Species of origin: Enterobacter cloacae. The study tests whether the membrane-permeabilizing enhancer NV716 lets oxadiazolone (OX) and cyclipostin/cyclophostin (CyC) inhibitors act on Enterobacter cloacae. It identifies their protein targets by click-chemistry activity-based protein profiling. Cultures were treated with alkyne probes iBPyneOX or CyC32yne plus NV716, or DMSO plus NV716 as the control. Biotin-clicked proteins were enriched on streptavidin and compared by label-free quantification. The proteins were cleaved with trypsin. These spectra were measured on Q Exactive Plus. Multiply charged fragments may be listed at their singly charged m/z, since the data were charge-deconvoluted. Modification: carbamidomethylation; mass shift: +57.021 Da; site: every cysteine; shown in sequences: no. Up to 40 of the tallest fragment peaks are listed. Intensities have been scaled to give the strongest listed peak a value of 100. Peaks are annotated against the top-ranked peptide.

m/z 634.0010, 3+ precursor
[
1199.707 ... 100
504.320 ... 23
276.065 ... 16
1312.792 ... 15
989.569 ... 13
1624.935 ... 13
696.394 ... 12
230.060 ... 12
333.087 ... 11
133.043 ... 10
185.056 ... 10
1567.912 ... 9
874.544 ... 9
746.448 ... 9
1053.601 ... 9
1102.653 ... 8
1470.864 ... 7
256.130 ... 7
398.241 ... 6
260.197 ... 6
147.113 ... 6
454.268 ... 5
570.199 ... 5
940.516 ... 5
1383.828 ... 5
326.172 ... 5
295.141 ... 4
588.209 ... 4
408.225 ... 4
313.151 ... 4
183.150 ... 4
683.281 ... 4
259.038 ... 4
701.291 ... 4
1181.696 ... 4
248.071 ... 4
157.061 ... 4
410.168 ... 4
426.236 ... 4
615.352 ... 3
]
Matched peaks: 133.04 [a1]; 147.11 [y1]; 248.07 [a2]; 256.13 [int PSA]; 260.20 [y2]; 276.07 [b2]; 313.15 [int GPSA]; 326.17 [int PLD]; 333.09 [b3]; 454.27 [int PLDK]; 504.32 [y4]; 570.20 [b6-H2O]; 588.21 [b6]; 615.35 [y5-H2O]; 683.28 [b7-H2O]; 696.39 [int PLDKLE]; 701.29 [b7]; 746.45 [y6]; 874.54 [y7]; 989.57 [y8]; 1102.65 [y9]; 1181.70 [y10-H2O]; 1199.71 [y10]; 1312.79 [y11]; 1383.83 [y12]; 1470.86 [y13]; 1567.91 [y14]; 1624.94 [y15]
Match: CDGPSALPLDKLEPFLK
Posterior probability: 0.99
Modifications: only the fixed ones; Elemental formula: C86H138N20O26S; Theoretical neutral mass: 1898.9812 Da; Share of listed intensity explained: 82%; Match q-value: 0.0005; Neutral mass: 1898.981 Da; Residues whose order the peaks leave open: C1-D2, L12-E13, P14-F15